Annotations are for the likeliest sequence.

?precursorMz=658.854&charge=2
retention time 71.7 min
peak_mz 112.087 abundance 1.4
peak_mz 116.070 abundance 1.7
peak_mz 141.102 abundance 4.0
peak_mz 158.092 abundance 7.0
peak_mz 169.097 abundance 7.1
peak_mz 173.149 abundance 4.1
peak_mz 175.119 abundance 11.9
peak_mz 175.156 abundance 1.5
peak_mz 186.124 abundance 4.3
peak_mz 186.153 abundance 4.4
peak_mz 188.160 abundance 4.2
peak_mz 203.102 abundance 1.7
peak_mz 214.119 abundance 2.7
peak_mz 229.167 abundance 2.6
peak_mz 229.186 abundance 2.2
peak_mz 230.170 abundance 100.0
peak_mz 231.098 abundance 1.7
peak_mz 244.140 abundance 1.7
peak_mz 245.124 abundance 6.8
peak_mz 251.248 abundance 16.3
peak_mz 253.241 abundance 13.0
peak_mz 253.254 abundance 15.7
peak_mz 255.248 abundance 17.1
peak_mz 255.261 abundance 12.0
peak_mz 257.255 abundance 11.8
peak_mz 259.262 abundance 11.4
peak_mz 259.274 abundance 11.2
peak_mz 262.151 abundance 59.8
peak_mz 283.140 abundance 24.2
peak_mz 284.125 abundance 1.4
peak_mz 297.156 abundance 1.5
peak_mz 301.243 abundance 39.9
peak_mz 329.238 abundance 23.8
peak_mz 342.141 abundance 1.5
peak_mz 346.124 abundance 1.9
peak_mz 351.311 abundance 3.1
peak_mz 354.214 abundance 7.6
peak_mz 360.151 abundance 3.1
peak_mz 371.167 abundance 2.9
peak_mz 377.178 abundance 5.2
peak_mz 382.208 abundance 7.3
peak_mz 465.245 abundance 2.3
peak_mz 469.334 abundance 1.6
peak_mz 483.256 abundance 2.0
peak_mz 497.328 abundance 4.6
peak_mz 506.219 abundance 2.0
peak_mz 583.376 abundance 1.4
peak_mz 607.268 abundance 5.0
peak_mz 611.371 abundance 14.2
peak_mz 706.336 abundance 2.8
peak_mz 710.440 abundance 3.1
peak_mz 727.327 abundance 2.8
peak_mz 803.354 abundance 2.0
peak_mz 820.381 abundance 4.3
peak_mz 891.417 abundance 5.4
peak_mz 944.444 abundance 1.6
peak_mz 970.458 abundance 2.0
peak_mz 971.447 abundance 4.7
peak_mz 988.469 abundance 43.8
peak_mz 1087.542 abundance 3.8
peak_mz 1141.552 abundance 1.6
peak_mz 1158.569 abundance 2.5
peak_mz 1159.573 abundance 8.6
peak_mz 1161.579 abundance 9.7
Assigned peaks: 175.119 y1 | 262.151 y2 | 377.178 y3 | 506.219 y4 | 607.268 y5 | 706.336 y6 | 820.381 y7 | 891.417 y8 | 988.469 y9 | 329.238 b1 | 497.328 b3 | 611.371 b4 | 710.440 b5 | 158.092 y1-NH3 | 244.140 y2-H2O | 245.124 y2-NH3 | 360.151 y3-NH3 | 803.354 y7-NH3 | 970.458 y9-H2O | 971.447 y9-NH3 | 301.243 a1 | 469.334 a3 | 583.376 a4 | 141.102 int. PA-CO | 169.097 int. PA | 186.124 int. NV-CO | 203.102 int. TE-CO | 214.119 int. NV | 231.098 int. TE | 283.140 int. PAN | 346.124 int. TED | 382.208 int. PANV | 483.256 int. PANVT | 112.087 imm(R-NH3) | 230.170 tag ion
First choice: (tmt)-VPANVTEDSR [near certain]
Molecular formula: C52[13C]4H94N15[15N]O20; Calculated monoisotopic mass: 1315.6935 Da; Intensity explained: 70%; Bond coverage: 9 of 9; Protein: Filamin (MGAL_10B000650, A0A8B6DL76); Protein positions: 565-574; Taxon: Mytilus galloprovincialis; Order taken from the database: none

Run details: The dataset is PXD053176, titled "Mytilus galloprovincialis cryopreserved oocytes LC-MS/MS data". The sample comes from Mytilus galloprovincialis. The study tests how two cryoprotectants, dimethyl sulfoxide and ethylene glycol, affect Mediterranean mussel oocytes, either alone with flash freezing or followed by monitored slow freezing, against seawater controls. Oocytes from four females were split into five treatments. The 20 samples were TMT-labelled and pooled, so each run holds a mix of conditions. The sample: material: oocytes; multiplexed conditions: seawater control, DMSO 1.5 M, ethylene glycol 1.5 M, each cryoprotectant with flash freezing or monitored slow freezing; fraction: 2. The proteins had been digested by trypsin. Acquired on LTQ Orbitrap Elite.